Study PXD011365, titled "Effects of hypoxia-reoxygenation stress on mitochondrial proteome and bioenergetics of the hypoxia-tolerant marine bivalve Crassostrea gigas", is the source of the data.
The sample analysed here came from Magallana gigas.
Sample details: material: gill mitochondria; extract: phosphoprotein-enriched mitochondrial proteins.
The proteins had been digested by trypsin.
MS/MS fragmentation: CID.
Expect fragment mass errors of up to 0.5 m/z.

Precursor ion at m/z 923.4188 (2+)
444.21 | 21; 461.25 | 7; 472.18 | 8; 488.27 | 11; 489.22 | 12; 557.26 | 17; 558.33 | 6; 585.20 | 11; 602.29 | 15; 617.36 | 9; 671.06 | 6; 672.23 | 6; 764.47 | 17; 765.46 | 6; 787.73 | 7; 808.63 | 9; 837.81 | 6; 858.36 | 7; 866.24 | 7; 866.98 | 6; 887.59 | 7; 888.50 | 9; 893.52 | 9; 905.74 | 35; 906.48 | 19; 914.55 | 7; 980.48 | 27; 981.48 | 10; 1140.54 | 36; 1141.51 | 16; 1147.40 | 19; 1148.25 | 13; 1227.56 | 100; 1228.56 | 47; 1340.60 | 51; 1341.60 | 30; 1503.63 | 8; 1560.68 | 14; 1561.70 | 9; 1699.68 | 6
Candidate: NGNGYLSC(+57.02)SEFEDIIK
Assignment confidence: 99%
Modified residues: carbamidomethylation on C8
Chemical formula: C79H120N20O29S
Calculated monoisotopic mass: 1844.8251 Da
Mass error: -1.1 ppm
Backbone bonds with an ion: 12 of 15
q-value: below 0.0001
Residues the ladder does not order: N1-G2, D13-I15
Matched peaks:
- y(4), 488.27
- y(5) +E, 617.36
- y(6) +F, 764.47
- y(7) +E, 893.52
- y(8) +S, 980.48
- y(9) +C(+57.02), 1140.54
- y(10) +S, 1227.56
- y(11) +L, 1340.60
- y(11)++, 671.06
- y(12) +Y, 1503.63
- y(13) +G, 1560.68
- y(14)++ +N, 837.81
- b(15), 1699.68
- b(5)-NH3, 489.22
- b(6)-NH3, 602.29
- parent-H2O++, 914.55
- y(6) M+1, 765.46
- y(8) M+1, 981.48
- y(9) M+1, 1141.51
- y(10) M+1, 1228.56
- y(11) M+1, 1341.60
- y(13) M+1, 1561.70